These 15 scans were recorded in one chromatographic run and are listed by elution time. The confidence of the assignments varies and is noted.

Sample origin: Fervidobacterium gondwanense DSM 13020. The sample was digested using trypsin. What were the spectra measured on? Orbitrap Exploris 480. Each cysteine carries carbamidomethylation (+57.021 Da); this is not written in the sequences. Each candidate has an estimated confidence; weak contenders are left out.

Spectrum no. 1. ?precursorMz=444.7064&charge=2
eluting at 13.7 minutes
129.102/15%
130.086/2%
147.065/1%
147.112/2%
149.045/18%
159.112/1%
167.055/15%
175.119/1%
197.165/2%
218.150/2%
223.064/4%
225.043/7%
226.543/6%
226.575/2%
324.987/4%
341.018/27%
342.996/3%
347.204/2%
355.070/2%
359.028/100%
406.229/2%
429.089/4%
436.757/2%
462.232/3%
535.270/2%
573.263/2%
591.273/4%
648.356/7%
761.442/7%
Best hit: not identified

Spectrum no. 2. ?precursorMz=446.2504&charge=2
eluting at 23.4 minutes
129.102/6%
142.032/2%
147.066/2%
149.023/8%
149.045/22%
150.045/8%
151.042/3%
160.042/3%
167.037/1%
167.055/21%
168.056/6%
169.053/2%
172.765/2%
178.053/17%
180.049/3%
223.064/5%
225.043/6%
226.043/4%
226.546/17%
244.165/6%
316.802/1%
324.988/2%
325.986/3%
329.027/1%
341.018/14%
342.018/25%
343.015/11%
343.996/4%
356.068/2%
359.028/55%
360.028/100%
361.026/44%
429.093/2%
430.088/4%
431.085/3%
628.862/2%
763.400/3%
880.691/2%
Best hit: KGSDFLPK
Reliability: long shot, 35%
Lower-ranked matches: something else [likely, 65%]
Annotated peaks: 129.102: y_1-H2O, 244.165: y_2, 763.400: y_7

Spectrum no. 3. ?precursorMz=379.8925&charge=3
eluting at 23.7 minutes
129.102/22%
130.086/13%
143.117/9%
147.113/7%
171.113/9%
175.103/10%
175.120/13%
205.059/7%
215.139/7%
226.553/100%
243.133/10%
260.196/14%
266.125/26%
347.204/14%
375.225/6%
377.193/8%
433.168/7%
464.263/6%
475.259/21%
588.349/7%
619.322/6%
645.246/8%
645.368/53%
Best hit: no peptide assigned

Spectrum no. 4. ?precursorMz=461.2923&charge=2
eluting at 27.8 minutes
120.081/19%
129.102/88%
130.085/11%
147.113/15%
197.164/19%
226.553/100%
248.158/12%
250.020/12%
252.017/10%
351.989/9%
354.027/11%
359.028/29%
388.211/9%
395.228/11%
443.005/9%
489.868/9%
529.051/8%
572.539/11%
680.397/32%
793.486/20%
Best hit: KILTAFTK
Reliability: very likely, 95%
Calculated mass: 920.5695 Da
Share of listed intensity explained: 47%
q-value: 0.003
Organism: Fervidobacterium gondwanense
Annotated peaks: 129.102: y_1-H2O, 680.397: y_6, 793.486: y_7, 120.081: imm(F), 147.113: y_1, 248.158: y_2, 130.085: y_1-NH3, 395.228: y_3

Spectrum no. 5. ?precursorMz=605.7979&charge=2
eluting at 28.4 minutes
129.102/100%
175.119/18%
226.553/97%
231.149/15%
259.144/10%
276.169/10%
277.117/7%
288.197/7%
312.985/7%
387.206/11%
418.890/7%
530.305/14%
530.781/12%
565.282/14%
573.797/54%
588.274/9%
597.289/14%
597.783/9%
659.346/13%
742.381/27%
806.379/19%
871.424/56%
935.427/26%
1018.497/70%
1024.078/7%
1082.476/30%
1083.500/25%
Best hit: unknown

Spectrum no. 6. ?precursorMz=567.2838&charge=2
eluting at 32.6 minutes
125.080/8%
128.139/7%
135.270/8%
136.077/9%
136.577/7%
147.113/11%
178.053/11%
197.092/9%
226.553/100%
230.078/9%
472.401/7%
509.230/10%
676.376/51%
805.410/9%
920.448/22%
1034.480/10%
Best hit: VNDEPYQIR
Reliability: very likely, 95%
Calculated mass: 1132.5513 Da
Share of listed intensity explained: 45%
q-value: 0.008
Organism: Fervidobacterium gondwanense
Annotated peaks: 676.376: y_5, 920.448: y_7, 1034.480: y_8, 509.230: y_8-NH3^2, 230.078: internal-ND, 805.410: y_6, 136.077: imm(Y), 197.092: b_2-NH3

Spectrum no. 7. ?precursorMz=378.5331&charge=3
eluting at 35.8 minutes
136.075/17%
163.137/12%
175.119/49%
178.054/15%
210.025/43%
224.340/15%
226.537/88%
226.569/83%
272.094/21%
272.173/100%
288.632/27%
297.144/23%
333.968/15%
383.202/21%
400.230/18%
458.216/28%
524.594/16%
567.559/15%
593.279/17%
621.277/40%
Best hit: not identified

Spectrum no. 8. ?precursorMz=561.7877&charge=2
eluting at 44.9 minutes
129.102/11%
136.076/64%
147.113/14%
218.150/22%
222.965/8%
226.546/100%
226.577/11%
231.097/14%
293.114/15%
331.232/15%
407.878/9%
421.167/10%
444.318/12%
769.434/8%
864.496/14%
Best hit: EYEAGEIALK
Reliability: very likely, 90%
Calculated mass: 1121.5605 Da
Share of listed intensity explained: 40%
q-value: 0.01
Organism: Fervidobacterium gondwanense
Annotated peaks: 136.076: imm(Y), 293.114: b_2, 331.232: y_3, 147.113: y_1, 444.318: y_4, 129.102: y_1-H2O

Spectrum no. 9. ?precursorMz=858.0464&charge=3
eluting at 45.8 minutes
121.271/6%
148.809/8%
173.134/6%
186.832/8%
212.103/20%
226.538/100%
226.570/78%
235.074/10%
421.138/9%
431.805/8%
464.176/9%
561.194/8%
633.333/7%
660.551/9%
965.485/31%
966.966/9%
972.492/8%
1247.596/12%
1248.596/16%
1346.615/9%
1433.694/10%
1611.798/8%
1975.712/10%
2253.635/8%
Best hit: unknown

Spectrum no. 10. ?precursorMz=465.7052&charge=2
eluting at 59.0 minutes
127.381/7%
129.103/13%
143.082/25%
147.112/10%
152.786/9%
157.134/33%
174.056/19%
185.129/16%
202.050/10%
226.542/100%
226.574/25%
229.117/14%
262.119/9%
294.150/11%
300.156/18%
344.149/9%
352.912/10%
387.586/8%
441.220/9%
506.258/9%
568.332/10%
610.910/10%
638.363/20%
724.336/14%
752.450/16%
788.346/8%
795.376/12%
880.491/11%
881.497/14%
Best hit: no reliable match

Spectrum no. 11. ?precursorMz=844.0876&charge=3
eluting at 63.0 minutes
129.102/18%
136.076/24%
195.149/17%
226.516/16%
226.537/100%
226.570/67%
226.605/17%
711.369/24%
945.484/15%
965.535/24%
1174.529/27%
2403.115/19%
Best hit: VEGKPLNVQIDYDNAYYGGSSLK
Reliability: toss-up, 60%
Lower-ranked matches: something else [toss-up, 40%]
Annotated peaks: 1174.529: y_11, 711.369: y_7, 136.076: imm(Y), 965.535: b_9, 129.102: y_1-H2O, 945.484: y_9

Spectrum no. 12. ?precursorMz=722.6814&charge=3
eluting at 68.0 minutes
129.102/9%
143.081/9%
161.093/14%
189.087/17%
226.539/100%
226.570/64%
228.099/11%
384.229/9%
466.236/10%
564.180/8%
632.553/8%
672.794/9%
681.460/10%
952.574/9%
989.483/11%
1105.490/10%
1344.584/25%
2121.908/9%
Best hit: STGALVGVHPFGGFNMSGTDSK
Reliability: toss-up, 60%
Lower-ranked matches: something else [toss-up, 40%]
Annotated peaks: 1344.584: y_13, 189.087: b_2, 161.093: a_2, 228.099: b_3-H2O, 989.483: y_20^2, 129.102: y_1-H2O, 672.794: y_13^2

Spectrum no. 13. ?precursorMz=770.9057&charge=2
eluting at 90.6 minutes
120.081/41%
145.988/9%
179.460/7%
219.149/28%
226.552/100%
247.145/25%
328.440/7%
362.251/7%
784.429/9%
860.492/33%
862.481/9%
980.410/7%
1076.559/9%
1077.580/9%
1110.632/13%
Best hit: FVFATDPGVIEAFK
Reliability: toss-up, 60%
Lower-ranked matches: something else [toss-up, 40%]
Annotated peaks: 120.081: imm(F), 860.492: y_8, 219.149: a_2, 247.145: b_2, 1076.559: y_10

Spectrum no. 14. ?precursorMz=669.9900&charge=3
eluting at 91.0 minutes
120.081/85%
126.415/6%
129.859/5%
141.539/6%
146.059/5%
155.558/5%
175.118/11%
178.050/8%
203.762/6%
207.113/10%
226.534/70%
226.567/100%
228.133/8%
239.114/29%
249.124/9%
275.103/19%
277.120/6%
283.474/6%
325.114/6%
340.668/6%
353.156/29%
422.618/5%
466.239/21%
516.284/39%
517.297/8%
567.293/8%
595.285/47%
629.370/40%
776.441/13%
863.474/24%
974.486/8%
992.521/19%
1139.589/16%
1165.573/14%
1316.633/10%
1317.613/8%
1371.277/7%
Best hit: unidentified

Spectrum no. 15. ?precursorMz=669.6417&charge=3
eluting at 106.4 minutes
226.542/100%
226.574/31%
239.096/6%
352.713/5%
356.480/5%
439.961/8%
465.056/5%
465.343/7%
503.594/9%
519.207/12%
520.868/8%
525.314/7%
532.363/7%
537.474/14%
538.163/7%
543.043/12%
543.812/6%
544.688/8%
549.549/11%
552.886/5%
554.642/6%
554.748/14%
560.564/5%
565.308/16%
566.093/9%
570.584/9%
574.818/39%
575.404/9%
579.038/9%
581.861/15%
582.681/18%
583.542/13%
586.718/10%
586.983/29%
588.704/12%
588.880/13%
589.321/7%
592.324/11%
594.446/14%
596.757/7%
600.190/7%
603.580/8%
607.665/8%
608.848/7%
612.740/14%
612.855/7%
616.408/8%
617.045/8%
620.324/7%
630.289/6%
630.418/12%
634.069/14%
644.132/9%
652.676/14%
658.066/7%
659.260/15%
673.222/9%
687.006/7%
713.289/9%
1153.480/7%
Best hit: no confident match